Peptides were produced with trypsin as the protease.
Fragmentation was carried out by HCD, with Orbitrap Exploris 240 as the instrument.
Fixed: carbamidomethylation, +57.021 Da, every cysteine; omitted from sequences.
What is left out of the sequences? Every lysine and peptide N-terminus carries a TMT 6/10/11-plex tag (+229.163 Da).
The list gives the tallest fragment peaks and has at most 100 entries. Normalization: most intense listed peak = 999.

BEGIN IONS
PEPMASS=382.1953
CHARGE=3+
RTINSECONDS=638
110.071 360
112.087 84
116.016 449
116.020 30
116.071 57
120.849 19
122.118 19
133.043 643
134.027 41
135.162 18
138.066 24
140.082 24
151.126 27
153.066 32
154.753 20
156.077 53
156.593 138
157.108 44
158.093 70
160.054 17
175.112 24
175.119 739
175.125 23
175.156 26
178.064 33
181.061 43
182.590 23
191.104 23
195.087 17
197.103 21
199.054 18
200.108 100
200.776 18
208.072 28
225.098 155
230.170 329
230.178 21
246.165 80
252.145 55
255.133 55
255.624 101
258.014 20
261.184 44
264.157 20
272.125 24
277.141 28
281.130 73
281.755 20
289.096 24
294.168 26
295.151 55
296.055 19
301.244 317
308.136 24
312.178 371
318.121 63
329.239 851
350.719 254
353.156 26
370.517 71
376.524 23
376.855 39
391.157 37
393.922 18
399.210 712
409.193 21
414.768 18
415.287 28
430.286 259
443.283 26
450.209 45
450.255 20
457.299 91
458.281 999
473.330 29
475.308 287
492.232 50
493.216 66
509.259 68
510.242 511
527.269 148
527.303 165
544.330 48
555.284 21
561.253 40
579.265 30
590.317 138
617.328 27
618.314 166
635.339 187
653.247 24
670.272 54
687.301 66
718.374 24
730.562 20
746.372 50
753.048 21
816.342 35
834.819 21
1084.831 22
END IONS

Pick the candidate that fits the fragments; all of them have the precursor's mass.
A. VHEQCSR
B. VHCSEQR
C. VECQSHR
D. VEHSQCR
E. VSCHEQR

The answer is C. Ion matches (b and y): 3 for A, 3 for B, 12 for C, 5 for D and 3 for E.

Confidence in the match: 99%
Explained peaks: 458.281 is b2, 329.239 is b1, 175.119 is y1, 399.210 is y3, 133.043 is immonium C(cam), 510.242 is y4-NH3, 312.178 is y2, 110.071 is immonium H, 230.170 is cleaved tag, 301.244 is a1, 430.286 is a2, 618.314 is b3, 225.098 is internal SH, 527.269 is y4, 156.593 is y2 2+, 590.317 is a3, 255.624 is y4-NH3 2+, 200.108 is y3 2+, 112.087 is immonium R-NH3, 158.093 is y1-NH3, 509.259 is y4-H2O, 687.301 is y5, 295.151 is y2-NH3, 255.133 is y4-H2O 2+, 670.272 is y5-NH3, 746.372 is b4, 157.108 is y1-H2O, 816.342 is y6, 353.156 is internal QSH, 294.168 is y2-H2O, 718.374 is a4, 289.096 is internal CQ, 376.524 is parent-NH3 3+, 191.104 is y3-H2O 2+, 197.103 is internal SH-CO